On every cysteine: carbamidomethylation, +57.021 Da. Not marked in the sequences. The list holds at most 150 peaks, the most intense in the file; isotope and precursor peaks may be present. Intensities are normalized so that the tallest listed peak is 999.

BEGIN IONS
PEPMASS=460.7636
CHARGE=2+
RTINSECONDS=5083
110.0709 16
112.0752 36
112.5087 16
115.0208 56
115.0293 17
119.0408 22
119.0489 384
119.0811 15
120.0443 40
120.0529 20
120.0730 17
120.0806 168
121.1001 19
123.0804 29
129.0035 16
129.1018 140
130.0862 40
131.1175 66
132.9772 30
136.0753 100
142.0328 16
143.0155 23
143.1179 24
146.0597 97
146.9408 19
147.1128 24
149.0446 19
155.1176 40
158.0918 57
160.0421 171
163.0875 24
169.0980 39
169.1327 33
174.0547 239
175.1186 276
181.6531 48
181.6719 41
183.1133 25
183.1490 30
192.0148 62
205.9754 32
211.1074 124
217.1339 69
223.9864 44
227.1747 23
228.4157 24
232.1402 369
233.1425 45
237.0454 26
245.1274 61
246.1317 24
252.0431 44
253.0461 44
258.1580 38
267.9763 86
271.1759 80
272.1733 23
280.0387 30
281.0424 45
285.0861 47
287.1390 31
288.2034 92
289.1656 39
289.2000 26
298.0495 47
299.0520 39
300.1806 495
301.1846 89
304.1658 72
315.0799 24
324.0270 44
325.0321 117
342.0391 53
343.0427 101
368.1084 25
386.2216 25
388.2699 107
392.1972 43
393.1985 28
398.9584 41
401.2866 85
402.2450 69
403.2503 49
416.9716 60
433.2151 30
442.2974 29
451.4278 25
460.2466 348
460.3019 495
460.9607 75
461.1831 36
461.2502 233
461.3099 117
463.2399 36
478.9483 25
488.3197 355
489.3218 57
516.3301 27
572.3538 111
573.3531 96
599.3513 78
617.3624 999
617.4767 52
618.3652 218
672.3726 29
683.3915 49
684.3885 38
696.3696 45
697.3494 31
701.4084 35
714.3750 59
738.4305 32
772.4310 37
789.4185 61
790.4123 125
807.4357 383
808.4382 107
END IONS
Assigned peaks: 175.1186 (y1+), 288.2034 (y2+), 401.2866 (y3+), 488.3197 (y4+), 617.3624 (y5+), 807.4357 (y6+), 304.1658 (b2+), 158.0918 (y1-NH3+), 271.1759 (y2-NH3+), 599.3513 (y5-H2O+), 300.1806 (y5-H2O++), 789.4185 (y6-H2O+), 790.4123 (y6-NH3+), 227.1747 (internal-LL), 489.3218 (y4+ isotope), 618.3652 (y5+ isotope), 808.4382 (y6+ isotope)
Likeliest peptide: LW(kyn)ESLLR, 0.90
Modified residues: oxidation to kynurenine on W2 | Molecular formula: C42H69N11O12 | Error: -0.1 ppm | Matched intensity: 35% | Backbone bonds with an ion: 6 of 6 | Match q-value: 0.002 | Source protein: Probable multifunctional mycocerosic acid synthase membrane-associated Mas (mas, I6Y231) | Residues: 27-33 | Observed mass: 919.513 Da

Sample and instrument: The origin of the sample is Mycobacterium tuberculosis H37Rv. The digest was prepared with trypsin. Instrument of acquisition: Orbitrap Eclipse.